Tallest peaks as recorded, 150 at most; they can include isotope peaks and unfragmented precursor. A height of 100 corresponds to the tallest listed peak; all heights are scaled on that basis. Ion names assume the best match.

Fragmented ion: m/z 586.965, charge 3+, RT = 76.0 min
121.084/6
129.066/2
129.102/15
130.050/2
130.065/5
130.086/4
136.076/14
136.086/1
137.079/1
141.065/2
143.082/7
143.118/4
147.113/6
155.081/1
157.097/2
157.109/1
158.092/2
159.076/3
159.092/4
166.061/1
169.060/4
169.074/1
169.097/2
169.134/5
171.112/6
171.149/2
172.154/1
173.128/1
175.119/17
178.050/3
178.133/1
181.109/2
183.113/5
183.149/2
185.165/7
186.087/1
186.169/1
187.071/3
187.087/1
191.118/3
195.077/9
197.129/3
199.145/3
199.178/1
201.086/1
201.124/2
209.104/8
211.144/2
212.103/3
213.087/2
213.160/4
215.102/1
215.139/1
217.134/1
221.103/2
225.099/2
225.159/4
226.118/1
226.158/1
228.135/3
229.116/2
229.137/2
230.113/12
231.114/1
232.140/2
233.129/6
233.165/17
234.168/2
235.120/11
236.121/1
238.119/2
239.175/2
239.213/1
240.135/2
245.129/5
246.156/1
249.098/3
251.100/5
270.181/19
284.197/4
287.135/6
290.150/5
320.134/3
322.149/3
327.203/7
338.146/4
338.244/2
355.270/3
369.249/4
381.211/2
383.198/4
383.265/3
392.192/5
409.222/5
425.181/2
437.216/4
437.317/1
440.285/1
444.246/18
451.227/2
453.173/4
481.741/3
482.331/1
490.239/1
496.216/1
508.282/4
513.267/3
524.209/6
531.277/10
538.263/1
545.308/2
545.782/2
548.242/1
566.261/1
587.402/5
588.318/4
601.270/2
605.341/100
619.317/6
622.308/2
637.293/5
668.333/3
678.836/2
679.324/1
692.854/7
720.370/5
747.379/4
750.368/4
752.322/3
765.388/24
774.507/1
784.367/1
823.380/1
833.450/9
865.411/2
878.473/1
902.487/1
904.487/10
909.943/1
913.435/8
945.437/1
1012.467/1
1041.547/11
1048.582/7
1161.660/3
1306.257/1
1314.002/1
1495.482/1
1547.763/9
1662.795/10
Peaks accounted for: 175.119 (y(1)), 246.156 (y(2)), 409.222 (y(3)), 508.282 (y(4)), 605.341 (y(5)), 720.370 (y(6)), 833.450 (y(7)), 904.487 (y(8)), 1041.547 (y(9)), 678.836 (y(12)^2), 143.082 (b(2)), 290.150 (b(3)), 157.109 (y(1)-H2O), 158.092 (y(1)-NH3), 392.192 (y(3)-NH3), 320.134 (internal AEH-H2O), 338.146 (internal AEH), 437.216 (internal HALD), 453.173 (internal DAEH), 136.076 (immonium Y), 137.079 (immonium Y 13C)
Leading candidate: AAFIDAEHALDPVYAR
Estimated probability: 99%
Formula: C80H119N21O24; Bonds covered: 12 of 15; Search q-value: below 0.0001; From protein: Protein RecA (recA, A0A0B6AD62); Location: 88-103; Species: Priestia megaterium
Further peaks fit a co-eluting peptide: EGEVDGVDYFFKPREEFER (4+, m/z 587.78): 187.071 (b(2)), 451.227 (y(3)), 865.411 (y(6)), 1547.763 (y(11)), 1662.795 (y(12))

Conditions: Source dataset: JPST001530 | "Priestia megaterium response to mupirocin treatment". Biological source: Priestia megaterium NBRC 15308 = ATCC 14581. Sample conditions: strain: NBRC 15308 (ATCC 14581). enzyme=trypsin. The spectra were recorded on Q Exactive.